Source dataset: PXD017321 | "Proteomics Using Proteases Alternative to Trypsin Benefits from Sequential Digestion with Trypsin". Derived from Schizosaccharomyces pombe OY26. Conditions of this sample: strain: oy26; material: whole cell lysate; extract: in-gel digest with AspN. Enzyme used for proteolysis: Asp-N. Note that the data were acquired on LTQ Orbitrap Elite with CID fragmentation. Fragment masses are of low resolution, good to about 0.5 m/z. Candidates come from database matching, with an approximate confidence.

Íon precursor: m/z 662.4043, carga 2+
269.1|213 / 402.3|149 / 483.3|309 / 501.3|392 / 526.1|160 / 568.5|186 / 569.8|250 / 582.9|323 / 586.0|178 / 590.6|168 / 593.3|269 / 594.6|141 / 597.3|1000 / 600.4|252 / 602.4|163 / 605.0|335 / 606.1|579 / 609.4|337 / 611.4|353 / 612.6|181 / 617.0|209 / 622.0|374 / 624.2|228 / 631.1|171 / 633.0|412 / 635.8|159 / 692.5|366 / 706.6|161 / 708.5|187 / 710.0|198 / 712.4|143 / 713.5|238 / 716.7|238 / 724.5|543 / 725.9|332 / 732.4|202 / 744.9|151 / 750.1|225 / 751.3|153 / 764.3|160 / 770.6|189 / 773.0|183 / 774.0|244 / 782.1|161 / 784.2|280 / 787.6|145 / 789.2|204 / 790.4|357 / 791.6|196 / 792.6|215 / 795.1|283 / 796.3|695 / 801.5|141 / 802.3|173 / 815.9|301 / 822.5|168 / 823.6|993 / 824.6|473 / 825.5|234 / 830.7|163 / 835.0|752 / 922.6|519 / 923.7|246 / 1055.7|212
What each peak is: 269.1 is y2, 402.3 is b4, 483.3 is b5-H2O, 501.3 is b5, 526.1 is y9++, 600.4 is b6, 605.0 is y11++, 611.4 is y5, 612.6 is y5 isotope, 713.5 is b7, 724.5 is y6, 823.6 is y7, 824.6 is y7 isotope, 922.6 is y8, 923.7 is y8 isotope, 1055.7 is b10
Peptide call: DASKVVITKLHL (near certain, 99%)
Mods: none
Molecular formula: C60H106N16O17
Calculated monoisotopic mass: 1322.7922 Da
Intensity explained: 30%
Backbone bonds with an ion: 7 of 11
Taxon: Schizosaccharomyces pombe
Measured neutral mass: 1322.794 Da
Order taken from the database: A2-S3, T8-L10, H11-L12